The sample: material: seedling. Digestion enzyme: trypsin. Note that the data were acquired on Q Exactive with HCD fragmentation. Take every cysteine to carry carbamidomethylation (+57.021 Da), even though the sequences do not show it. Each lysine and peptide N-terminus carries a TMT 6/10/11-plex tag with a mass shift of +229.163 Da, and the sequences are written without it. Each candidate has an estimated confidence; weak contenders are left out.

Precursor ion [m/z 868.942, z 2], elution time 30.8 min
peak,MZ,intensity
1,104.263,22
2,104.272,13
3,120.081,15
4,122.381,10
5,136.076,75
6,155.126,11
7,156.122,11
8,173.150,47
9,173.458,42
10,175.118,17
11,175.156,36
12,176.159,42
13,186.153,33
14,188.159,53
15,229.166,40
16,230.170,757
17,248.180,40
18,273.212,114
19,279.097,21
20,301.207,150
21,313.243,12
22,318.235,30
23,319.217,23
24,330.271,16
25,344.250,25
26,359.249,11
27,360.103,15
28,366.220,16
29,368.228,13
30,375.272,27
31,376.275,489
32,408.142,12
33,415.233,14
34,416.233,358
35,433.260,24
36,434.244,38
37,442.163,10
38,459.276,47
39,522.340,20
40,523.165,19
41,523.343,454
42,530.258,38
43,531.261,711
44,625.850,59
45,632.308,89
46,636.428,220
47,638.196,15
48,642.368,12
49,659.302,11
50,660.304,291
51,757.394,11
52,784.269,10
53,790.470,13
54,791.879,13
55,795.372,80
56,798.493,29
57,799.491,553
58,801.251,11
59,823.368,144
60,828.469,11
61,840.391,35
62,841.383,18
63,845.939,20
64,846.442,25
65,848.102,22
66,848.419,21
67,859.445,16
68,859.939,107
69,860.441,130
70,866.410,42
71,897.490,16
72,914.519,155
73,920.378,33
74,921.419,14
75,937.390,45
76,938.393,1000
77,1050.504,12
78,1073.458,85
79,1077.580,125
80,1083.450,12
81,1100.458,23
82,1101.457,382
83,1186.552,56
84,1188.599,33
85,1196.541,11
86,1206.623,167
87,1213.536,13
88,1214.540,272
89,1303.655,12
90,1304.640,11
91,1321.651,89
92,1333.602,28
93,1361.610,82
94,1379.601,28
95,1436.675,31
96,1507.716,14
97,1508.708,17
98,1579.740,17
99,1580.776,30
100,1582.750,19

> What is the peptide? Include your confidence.
ADDEYDYLFK (almost certain, 99%)

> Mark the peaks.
{"imm(F)": 120.081, "imm(Y)": 136.076, "intact tag": 230.170, "a1": 273.212, "internal-YD": 279.097, "b1": 301.207, "y1-NH3": 359.249, "internal-DDE": 360.103, "y1": 376.275, "internal-DEY": 408.142, "b2": 416.233, "internal-YDY": 442.163, "internal-DDEY": 523.165, "y2": 523.343, "b3": 531.261, "a4": 632.308, "y3": 636.428, "b4": 660.304, "a5": 795.372, "y4": 799.491, "b5": 823.368, "p-H2O++": 859.939, "p-H2O++ M+1": 860.441, "y5-NH3": 897.490, "y5": 914.519, "b6-H2O": 920.378, "b6": 938.393, "a7": 1073.458, "y6": 1077.580, "b7-H2O": 1083.450, "b7": 1101.457, "a8": 1186.552, "y7": 1206.623, "b8": 1214.540, "y8": 1321.651, "b9": 1361.610, "y9": 1436.675}

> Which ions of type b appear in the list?
b1, b2, b3, b4, b5, b6, b7, b8 and b9.

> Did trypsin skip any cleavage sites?
Zero missed sites.